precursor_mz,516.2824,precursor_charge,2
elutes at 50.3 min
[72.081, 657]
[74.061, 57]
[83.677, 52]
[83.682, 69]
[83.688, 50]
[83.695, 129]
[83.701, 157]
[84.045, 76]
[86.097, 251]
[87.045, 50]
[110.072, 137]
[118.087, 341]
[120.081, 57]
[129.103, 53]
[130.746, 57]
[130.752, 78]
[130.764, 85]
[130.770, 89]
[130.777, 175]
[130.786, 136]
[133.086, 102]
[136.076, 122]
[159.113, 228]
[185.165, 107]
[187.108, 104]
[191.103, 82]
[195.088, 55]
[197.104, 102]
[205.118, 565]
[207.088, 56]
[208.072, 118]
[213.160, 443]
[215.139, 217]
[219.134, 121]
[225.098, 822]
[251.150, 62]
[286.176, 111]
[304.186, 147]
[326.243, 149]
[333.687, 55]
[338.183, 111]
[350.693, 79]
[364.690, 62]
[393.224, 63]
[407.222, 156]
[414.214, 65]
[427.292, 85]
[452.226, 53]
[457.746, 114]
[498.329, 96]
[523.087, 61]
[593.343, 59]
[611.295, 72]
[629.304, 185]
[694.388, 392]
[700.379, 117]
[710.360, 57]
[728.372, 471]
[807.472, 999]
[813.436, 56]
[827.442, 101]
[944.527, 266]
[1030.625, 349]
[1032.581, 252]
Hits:
- SHITRAFTV: high
Modifications: none
Chemical formula: C46H74N14O13
Monoisotopic mass: 1030.5560 Da
Share of listed intensity explained: 47%
Bond coverage: 7 of 8
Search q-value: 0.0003
From protein: NPC intracellular cholesterol transporter 1 (NPC1, O15118)
Protein's organism: Homo sapiens
Order not shown by the fragments: R5-A6
Interpreted peaks:
[72.081, 657] imm. V
[74.061, 57] imm. T
[83.677, 52] none
[83.682, 69] none
[83.688, 50] none
[83.695, 129] none
[83.701, 157] none
[84.045, 76] none
[86.097, 251] imm. L/I
[87.045, 50] none
[110.072, 137] imm. H
[118.087, 341] y1
[120.081, 57] imm. F
[129.103, 53] none
[130.746, 57] none
[130.752, 78] none
[130.764, 85] none
[130.770, 89] none
[130.777, 175] none
[130.786, 136] none
[133.086, 102] none
[136.076, 122] none
[159.113, 228] none
[185.165, 107] none
[187.108, 104] none
[191.103, 82] none
[195.088, 55] none
[197.104, 102] a2
[205.118, 565] none
[207.088, 56] b2-H2O
[208.072, 118] none
[213.160, 443] none
[215.139, 217] IT internal
[219.134, 121] y2
[225.098, 822] b2
[251.150, 62] HI internal
[286.176, 111] none
[304.186, 147] none
[326.243, 149] none
[333.687, 55] b6^2+
[338.183, 111] b3
[350.693, 79] none
[364.690, 62] none
[393.224, 63] none
[407.222, 156] b7^2+
[414.214, 65] none
[427.292, 85] none
[452.226, 53] none
[457.746, 114] b8^2+
[498.329, 96] none
[523.087, 61] none
[593.343, 59] y5
[611.295, 72] none
[629.304, 185] none
[694.388, 392] y6
[700.379, 117] none
[710.360, 57] none
[728.372, 471] none
[807.472, 999] y7
[813.436, 56] b7
[827.442, 101] none
[944.527, 266] y8
[1030.625, 349] none
[1032.581, 252] none
Further peaks fit a co-eluting peptide: YLHSQVVSV (2+, m/z 516.28): y2 at 205.12 | y3 at 304.19 | b3 at 414.21 | b5 at 629.30 | b6 at 728.37 | b7 at 827.44

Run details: Species sampled: Homo sapiens. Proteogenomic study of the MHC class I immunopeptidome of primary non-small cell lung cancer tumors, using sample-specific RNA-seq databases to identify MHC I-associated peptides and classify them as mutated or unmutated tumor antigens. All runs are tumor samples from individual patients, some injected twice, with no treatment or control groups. Recorded for this sample: material: lung tumor tissue; clinical group: non-small cell lung carcinoma; extract: MHC class I immunoprecipitation (W6/32), eluted peptides. Protease digestion: not performed. The experiment used orbitrap as its mass spectrometer.